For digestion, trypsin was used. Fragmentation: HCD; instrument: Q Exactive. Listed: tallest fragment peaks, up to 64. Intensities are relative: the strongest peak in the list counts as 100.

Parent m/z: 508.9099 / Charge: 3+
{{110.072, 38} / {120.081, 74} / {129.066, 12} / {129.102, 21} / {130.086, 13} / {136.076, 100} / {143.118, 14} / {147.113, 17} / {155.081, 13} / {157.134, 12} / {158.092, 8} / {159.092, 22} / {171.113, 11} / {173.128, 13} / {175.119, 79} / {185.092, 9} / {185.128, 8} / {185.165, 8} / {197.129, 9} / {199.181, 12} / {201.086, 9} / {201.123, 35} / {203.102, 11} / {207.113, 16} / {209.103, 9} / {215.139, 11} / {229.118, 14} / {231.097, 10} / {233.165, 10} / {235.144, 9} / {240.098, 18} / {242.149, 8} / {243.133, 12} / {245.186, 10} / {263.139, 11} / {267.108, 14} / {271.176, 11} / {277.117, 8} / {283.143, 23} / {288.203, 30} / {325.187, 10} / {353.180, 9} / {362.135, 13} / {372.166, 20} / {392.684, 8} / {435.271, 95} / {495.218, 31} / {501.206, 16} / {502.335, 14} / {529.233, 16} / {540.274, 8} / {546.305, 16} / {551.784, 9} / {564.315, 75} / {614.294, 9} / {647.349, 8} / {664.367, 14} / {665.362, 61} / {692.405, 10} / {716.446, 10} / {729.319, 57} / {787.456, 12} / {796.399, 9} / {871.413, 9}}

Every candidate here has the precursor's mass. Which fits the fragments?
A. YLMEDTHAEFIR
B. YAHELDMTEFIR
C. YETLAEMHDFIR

Answer: B, YAHELDMTEFIR. Matches among the b and y ions: 4 for A, 10 for B and 3 for C.

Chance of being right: 99%
Marked peaks:
imm. H 110.072
imm. F 120.081
imm. Y 136.076
y_1-NH3 158.092
y_1 175.119
LD-CO internal 201.123
TE-CO internal 203.102
a_2 207.113
AH internal 209.103
EL-CO internal 215.139
LD internal 229.118
TE internal 231.097
EL internal 243.133
HE internal 267.108
y_2-NH3 271.176
EF internal 277.117
y_2 288.203
b_3 372.166
y_3 435.271
HELD internal 495.218
b_4 501.206
y_4-H2O 546.305
y_4 564.315
b_5 614.294
y_5-H2O 647.349
y_5 665.362
b_6 729.319
y_6 796.399